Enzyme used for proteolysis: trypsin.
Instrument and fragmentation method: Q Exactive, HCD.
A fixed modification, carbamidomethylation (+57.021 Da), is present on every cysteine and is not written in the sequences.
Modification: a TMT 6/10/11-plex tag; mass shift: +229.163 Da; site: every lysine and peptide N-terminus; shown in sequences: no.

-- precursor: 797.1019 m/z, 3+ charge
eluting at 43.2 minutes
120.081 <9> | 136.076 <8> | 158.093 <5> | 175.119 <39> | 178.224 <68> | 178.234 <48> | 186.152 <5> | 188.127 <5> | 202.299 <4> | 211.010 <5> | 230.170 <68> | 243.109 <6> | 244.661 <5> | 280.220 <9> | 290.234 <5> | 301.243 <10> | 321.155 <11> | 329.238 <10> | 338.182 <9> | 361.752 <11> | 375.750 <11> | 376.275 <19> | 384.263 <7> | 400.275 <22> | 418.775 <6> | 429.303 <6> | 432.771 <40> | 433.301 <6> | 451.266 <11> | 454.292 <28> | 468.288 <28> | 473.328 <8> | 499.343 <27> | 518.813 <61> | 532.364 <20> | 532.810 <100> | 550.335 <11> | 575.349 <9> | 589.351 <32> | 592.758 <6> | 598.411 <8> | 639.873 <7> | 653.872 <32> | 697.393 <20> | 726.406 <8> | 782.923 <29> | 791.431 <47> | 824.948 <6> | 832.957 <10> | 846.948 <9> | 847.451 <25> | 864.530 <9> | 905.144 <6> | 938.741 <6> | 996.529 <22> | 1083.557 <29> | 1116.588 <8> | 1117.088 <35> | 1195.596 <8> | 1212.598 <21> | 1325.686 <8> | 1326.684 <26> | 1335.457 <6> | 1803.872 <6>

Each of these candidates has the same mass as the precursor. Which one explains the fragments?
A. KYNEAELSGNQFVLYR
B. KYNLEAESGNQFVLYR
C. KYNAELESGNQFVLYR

Answer: C

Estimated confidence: almost certain
Assignments: {"120.081": "immonium F", "136.076": "immonium Y", "158.093": "y1-NH3", "175.119": "y1", "230.170": "whole tag", "243.109": "NQ internal", "321.155": "y2-NH3", "338.182": "y2", "375.750": "b2++", "432.771": "b3++", "451.266": "y3", "468.288": "b4++", "532.810": "b5++", "550.335": "y4", "589.351": "b6++", "653.872": "b7++", "782.923": "b10++", "791.431": "precursor-NH3+++", "846.948": "b11++", "864.530": "b3", "996.529": "y8", "1083.557": "y9", "1212.598": "y10", "1325.686": "y11"}